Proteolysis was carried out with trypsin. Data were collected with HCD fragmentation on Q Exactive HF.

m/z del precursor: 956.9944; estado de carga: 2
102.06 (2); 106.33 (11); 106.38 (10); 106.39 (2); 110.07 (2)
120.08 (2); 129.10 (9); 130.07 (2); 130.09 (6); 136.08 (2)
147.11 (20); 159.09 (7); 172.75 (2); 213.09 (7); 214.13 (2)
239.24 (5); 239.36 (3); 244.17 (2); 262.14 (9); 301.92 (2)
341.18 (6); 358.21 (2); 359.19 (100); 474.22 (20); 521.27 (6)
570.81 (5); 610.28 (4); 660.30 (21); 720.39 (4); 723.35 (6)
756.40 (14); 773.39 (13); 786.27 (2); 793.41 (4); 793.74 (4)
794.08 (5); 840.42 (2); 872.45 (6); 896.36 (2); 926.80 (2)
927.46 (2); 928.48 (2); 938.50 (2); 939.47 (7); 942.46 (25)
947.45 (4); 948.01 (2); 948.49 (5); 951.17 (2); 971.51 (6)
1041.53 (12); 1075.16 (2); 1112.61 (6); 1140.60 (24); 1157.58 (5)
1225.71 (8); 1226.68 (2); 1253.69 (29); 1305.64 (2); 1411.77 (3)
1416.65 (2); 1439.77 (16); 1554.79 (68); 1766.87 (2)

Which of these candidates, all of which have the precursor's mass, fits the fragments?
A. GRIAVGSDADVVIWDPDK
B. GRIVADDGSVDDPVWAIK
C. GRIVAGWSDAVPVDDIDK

A

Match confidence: 0.99
Identified fragments: 147.11 y(1) | 262.14 y(2) | 359.19 y(3) | 474.22 y(4) | 660.30 y(5) | 773.39 y(6) | 872.45 y(7) | 971.51 y(8) | 1157.58 y(10) | 1416.65 y(13) | 928.48 y(17)(2+) | 214.13 b(2) | 756.40 b(8) | 942.46 b(10) | 1041.53 b(11) | 521.27 b(11)(2+) | 1140.60 b(12) | 570.81 b(12)(2+) | 1253.69 b(13) | 1439.77 b(14) | 720.39 b(14)(2+) | 1554.79 b(15) | 1766.87 b(17) | 129.10 y(1)-H2O | 130.09 y(1)-NH3 | 341.18 y(3)-H2O | 1112.61 a(12) | 1411.77 a(14) | 948.49 precursor-NH3(2+) | 213.09 internal DP | 159.09 immonium W